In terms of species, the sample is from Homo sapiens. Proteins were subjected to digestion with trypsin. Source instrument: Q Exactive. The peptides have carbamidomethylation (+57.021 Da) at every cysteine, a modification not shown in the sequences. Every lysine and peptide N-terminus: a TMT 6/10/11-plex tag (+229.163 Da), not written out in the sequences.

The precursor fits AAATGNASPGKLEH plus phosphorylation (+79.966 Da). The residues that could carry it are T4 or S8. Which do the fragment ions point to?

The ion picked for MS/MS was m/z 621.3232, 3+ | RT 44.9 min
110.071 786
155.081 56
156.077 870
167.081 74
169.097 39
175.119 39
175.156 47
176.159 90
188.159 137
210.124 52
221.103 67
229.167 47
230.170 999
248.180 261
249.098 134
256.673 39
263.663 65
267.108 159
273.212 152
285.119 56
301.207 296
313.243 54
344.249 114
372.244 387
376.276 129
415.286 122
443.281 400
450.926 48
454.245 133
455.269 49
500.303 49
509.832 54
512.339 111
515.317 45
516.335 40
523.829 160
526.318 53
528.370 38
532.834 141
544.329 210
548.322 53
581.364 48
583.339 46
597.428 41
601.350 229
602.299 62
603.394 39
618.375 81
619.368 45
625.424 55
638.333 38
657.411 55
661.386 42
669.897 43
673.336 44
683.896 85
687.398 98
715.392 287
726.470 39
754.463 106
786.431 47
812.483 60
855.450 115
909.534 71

With the modification on S8 there is a fit to b4 at 544.329, b5 at 601.350 and b6 at 715.392; with it on T4 there is not. The position is S8, as in AAATGNAS(ph)PGKLEH.

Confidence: 0.99
Matched peaks:
110.071 → Imm-H
155.081 → int PG
156.077 → y1
230.170 → tag ion
267.108 → y2-H2O
273.212 → a1
285.119 → y2
301.207 → b1
344.249 → a2
372.244 → b2
415.286 → a3
443.281 → b3
455.269 → y6^2
512.339 → int PGK
516.335 → a4
526.318 → b4-H2O
528.370 → int GKL
544.329 → b4
583.339 → b5-H2O
601.350 → b5
625.424 → int PGKL
657.411 → int GKLE
683.896 → b11-H3PO4^2
687.398 → a6
715.392 → b6
754.463 → int PGKLE
786.431 → b7
812.483 → y5
855.450 → b8-H3PO4
909.534 → y6